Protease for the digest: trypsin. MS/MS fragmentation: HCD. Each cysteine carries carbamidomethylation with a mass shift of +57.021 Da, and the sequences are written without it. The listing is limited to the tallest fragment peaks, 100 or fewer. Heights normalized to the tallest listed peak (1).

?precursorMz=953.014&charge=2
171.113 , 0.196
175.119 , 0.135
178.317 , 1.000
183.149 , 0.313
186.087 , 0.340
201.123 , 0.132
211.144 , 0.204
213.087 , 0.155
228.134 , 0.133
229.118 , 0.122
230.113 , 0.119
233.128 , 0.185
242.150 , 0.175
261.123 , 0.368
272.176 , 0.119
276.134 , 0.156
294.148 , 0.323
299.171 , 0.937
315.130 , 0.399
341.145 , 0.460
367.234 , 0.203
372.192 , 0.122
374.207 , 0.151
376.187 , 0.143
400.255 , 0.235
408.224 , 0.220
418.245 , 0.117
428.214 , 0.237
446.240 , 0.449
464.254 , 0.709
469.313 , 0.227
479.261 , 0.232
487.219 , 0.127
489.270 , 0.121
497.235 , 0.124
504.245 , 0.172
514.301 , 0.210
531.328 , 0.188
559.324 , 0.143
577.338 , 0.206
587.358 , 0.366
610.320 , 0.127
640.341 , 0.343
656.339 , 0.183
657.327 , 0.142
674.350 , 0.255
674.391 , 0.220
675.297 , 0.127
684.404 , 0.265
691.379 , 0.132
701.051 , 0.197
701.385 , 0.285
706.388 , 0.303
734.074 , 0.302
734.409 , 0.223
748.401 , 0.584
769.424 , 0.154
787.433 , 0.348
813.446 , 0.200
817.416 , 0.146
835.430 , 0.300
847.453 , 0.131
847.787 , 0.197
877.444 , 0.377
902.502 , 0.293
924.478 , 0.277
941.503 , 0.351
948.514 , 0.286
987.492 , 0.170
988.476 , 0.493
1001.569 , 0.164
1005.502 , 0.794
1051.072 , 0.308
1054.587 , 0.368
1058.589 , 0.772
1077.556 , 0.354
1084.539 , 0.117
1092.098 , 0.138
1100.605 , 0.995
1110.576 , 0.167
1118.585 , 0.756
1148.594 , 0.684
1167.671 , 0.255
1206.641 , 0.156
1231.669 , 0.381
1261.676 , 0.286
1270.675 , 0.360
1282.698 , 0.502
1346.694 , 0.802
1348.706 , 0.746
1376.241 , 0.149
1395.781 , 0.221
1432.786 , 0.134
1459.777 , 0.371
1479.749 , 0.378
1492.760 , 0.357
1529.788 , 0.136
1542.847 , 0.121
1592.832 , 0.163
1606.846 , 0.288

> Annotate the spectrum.
171.113 (b2); 294.148 (y2); 299.171 (b3); 376.187 (int(FLD)); 400.255 (y4-CH4SO); 418.245 (a4); 446.240 (b4); 464.254 (y4); 489.270 (int(FLDL)); 504.245 (int(QFLD)); 531.328 (a5); 559.324 (b5); 577.338 (y5); 656.339 (b6-H2O); 657.327 (b6-NH3); 674.350 (b6); 684.404 (y7-CH4SO); 691.379 (y6); 748.401 (y7); 769.424 (b7-H2O); 787.433 (b7); 813.446 (y8-CH4SO); 877.444 (y8); 941.503 (y9-CH4SO); 987.492 (y9-H2O); 988.476 (y9-NH3); 1005.502 (y9); 1054.587 (y10-CH4SO); 1118.585 (y10); 1167.671 (y11-CH4SO); 1231.669 (y11); 1282.698 (y12-CH4SO); 1346.694 (y12); 1395.781 (y13-CH4SO); 1459.777 (y13); 1542.847 (y14-CH4SO); 1606.846 (y14)

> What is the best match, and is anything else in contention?
1. GLQFLDLIQEGNIGLM[Oxidation]K	99%
Probable second peptide in the scan: NAELMSLAEIEGGIAGFGK (2+), giving 186.087 (b2); 315.130 (b3); 408.224 (y4); 428.214 (b4); 479.261 (y5); 706.388 (y8); 835.430 (y9); 948.514 (y10); 1077.556 (y11); 1148.594 (y12); 1261.676 (y13); 1348.706 (y14); 1479.749 (y15); 1592.832 (y16)